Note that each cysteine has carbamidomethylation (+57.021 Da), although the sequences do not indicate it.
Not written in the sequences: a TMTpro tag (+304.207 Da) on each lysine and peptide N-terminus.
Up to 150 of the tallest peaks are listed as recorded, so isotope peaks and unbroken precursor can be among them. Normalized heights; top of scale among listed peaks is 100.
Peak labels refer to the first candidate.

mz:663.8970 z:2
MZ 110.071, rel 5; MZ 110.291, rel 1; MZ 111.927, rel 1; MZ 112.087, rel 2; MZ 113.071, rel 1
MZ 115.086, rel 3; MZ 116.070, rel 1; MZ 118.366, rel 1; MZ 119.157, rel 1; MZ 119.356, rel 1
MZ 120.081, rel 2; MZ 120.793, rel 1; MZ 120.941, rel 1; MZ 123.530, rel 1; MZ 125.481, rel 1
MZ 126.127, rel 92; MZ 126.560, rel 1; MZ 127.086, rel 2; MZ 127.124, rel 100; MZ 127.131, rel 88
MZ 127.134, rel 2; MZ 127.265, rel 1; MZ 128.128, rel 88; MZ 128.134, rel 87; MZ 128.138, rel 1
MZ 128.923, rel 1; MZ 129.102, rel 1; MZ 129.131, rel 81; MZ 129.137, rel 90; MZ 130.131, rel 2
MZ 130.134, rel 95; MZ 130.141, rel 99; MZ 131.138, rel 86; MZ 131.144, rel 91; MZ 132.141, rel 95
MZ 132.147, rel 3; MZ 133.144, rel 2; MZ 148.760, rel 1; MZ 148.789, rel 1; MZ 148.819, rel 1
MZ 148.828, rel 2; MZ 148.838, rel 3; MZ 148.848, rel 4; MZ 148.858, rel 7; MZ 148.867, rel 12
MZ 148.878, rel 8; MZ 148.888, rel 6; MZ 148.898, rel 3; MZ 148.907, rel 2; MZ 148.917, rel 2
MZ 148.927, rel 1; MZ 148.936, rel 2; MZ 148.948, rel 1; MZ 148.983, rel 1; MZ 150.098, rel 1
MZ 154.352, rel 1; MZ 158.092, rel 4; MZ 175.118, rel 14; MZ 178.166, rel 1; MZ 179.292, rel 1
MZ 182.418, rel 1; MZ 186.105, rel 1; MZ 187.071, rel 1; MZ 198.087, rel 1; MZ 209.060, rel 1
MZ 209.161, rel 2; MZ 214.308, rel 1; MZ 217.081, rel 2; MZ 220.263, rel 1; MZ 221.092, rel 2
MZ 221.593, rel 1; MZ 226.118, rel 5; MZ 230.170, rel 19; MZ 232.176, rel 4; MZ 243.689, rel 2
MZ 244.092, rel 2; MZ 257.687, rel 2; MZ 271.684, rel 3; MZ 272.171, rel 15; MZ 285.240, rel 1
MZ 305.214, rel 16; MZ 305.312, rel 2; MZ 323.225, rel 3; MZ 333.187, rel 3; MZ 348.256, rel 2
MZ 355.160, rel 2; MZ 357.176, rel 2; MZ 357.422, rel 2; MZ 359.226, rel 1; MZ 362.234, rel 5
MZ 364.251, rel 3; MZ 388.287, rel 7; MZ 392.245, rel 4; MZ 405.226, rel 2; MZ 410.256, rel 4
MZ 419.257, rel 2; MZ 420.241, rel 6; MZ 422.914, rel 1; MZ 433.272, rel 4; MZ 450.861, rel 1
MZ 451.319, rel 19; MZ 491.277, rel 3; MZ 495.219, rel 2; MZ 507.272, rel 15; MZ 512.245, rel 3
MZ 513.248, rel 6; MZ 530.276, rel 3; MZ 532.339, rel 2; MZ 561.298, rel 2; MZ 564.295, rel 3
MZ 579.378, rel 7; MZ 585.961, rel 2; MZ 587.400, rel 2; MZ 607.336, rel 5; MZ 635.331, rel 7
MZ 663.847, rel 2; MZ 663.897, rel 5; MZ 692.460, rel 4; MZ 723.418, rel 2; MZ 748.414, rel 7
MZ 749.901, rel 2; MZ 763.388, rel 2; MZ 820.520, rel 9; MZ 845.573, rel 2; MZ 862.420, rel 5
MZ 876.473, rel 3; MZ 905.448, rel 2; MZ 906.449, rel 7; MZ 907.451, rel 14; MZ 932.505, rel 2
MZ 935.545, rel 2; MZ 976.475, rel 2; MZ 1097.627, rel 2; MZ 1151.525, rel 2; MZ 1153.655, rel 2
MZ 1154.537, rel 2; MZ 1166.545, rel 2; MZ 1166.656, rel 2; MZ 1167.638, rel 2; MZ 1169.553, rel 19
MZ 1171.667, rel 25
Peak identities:
- 451.32: y1 +K
- 579.38: y2 +Q
- 692.46: y3 +I
- 820.52: y5 +GA
- 935.55: y6 +N(deam)
- 392.25: b1 +S
- 507.27: b2 +N(deam)
- 564.30: b3 +G
- 635.33: b4 +A
- 748.41: b5 +I
- 876.47: b6 +Q
- 364.25: a1
- 607.34: a4
- 663.90: prec^2
- 305.21: intact tag
- 126.13: reporter ion
- 127.12: reporter ion
- 127.13: reporter ion
- 127.13: reporter ion
- 128.13: reporter ion
- 128.13: reporter ion
- 128.14: reporter ion
- 129.13: reporter ion
- 129.14: reporter ion
- 130.13: reporter ion
- 130.13: reporter ion
- 130.14: reporter ion
- 131.14: reporter ion
- 131.14: reporter ion
- 132.14: reporter ion
- 132.15: reporter ion
- 133.14: reporter ion
Match: SN(deam)GAIQK (prob. 0.99)
PTMs: deamidation on N2 | Calculated mass: 1325.7800 Da | Precursor mass error: -0.4 ppm | Share of listed intensity explained: 78% | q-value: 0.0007 | From protein: General vesicular transport factor p115 (Uso1, Q9Z1Z0) | Organism: Mus musculus

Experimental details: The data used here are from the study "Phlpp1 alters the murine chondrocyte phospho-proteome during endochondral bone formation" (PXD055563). Sample species: Mus musculus. Sample conditions: material: chondrocytes; extract: total protein (unenriched); fraction: 03. The proteins underwent trypsin digestion. MS/MS acquired on Orbitrap Fusion Lumos.